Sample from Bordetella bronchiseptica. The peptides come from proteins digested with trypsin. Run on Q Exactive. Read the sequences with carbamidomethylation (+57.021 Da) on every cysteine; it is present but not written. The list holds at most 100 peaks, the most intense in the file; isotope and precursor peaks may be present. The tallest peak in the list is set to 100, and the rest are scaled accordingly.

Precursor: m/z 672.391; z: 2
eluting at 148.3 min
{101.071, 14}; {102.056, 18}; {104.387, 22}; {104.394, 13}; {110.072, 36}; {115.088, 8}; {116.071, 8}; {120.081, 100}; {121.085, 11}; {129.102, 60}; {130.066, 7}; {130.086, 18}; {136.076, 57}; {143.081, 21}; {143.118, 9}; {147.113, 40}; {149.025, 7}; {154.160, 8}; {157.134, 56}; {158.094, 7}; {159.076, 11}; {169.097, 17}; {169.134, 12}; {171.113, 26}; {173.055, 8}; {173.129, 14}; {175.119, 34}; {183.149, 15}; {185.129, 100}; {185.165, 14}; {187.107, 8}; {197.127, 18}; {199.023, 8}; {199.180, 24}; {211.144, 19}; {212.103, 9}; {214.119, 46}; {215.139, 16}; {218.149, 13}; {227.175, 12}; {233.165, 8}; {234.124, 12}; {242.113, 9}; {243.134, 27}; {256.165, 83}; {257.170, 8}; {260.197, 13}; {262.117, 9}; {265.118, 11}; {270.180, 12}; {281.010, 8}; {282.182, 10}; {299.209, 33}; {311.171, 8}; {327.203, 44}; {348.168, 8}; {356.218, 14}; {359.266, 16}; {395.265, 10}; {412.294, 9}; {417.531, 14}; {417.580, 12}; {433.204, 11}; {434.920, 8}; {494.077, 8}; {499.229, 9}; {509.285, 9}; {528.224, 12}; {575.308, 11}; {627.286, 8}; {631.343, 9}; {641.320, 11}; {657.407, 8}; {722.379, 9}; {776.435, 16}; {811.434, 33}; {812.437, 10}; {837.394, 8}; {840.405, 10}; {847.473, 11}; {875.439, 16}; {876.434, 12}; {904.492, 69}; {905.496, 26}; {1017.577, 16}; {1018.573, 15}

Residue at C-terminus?
Lysine, K.

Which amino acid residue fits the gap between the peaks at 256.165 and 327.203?
Gap: 71.038 | Match: alanine (A) | Residue mass: 71.037

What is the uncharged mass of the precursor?
M = (m/z − 1.00728) × 2 = 1342.767 Da.

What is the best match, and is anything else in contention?
IAAALGAGCTVVLK, confident

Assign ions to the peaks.
147.11: y1
260.20: y2
359.27: y3
776.44: y7
847.47: y8
904.49: y9
1017.58: y10
185.13: b2
256.17: b3
327.20: b4
129.10: y1-H2O
130.09: y1-NH3
157.13: a2
299.21: a4
214.12: AAA internal
257.17: b3 isotope
905.50: y9 isotope
1018.57: y10 isotope

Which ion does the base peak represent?
That's b2 at m/z 185.129, in other words the first 2 residues (IA), charge 1+.

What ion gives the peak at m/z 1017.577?
m/z 1017.577 is labelled y10, which refers to the last 10 residues (LGAGCTVVLK), charge 1+.

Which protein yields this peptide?
Aldehyde dehydrogenase (NAD) family protein (L490_4892, A0ABR4RFT1), residues 161 to 174.